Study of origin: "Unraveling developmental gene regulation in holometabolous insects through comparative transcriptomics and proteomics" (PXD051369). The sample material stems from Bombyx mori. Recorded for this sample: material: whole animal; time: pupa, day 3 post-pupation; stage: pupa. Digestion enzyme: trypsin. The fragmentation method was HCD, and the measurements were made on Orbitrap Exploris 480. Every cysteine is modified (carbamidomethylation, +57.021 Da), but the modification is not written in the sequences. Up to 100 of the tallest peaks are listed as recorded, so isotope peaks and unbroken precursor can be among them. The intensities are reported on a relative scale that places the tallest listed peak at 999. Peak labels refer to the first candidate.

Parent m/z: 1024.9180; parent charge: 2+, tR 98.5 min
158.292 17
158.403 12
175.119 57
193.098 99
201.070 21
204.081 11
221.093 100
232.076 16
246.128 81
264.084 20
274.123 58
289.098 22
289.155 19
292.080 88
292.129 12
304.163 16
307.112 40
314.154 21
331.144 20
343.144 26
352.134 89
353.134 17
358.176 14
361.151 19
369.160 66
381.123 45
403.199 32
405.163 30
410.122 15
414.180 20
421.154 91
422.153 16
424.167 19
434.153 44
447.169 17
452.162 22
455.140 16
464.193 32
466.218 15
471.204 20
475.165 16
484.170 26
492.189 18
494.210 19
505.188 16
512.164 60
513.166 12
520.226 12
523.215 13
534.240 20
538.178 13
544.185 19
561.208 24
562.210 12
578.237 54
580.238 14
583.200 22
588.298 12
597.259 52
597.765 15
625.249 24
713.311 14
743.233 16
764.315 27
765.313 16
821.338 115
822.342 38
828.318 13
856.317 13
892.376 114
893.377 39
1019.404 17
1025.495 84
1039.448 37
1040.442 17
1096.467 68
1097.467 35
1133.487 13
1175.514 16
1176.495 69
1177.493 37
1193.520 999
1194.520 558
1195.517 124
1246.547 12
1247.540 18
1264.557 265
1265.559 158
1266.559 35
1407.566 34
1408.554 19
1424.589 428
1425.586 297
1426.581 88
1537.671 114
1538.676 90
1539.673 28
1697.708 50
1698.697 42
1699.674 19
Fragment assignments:
| m/z | ion |
|---|---|
| 175.119 | y1 |
| 304.163 | y2 |
| 464.193 | y3 |
| 578.237 | y4 |
| 764.315 | y5 |
| 821.338 | y6 |
| 892.376 | y7 |
| 1039.448 | y8 |
| 520.226 | y8++ |
| 1096.467 | y9 |
| 1193.520 | y10 |
| 597.259 | y10++ |
| 1264.557 | y11 |
| 1424.589 | y12 |
| 1537.671 | y13 |
| 1697.708 | y14 |
| 221.093 | b2 |
| 352.134 | b3 |
| 512.164 | b4 |
| 625.249 | b5 |
| 856.317 | b7 |
| 447.169 | y3-NH3 |
| 561.208 | y4-NH3 |
| 1175.514 | y10-H2O |
| 1176.495 | y10-NH3 |
| 1246.547 | y11-H2O |
| 1247.540 | y11-NH3 |
| 1407.566 | y12-NH3 |
| 193.098 | a2 |
| 484.170 | a4 |
| 828.318 | a7 |
| 204.081 | internal CA-CO |
| 232.076 | internal CA |
| 246.128 | internal CI-CO |
| 264.084 | internal MC-CO |
| 274.123 | internal CI |
| 292.080 | internal MC |
| 405.163 | internal MCI |
| 434.153 | internal CIC |
| 455.140 | internal YMC |
| 505.188 | internal CICA |
| 353.134 | b3 iso1 |
| 513.166 | b4 iso1 |
| 562.210 | y4-NH3 iso1 |
| 597.765 | y10++ iso1 |
| 765.313 | y5 iso1 |
| 822.342 | y6 iso1 |
| 893.377 | y7 iso1 |
| 1040.442 | y8 iso1 |
| 1097.467 | y9 iso1 |
| 1177.493 | y10-NH3 iso1 |
| 1194.520 | y10 iso1 |
| 1195.517 | y10 iso2 |
| 1265.559 | y11 iso1 |
| 1266.559 | y11 iso2 |
| 1425.586 | y12 iso1 |
| 1426.581 | y12 iso2 |
| 1538.676 | y13 iso1 |
| 1539.673 | y13 iso2 |
| 1698.697 | y14 iso1 |
Proposed peptide: GYMCICAPGFAGWNCER (99%)
Calculated mass: 2047.8161 Da | Precursor mass error: +2.6 ppm | Bonds covered: 15 of 16 | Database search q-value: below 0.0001 | Residues the ladder does not order: G1-Y2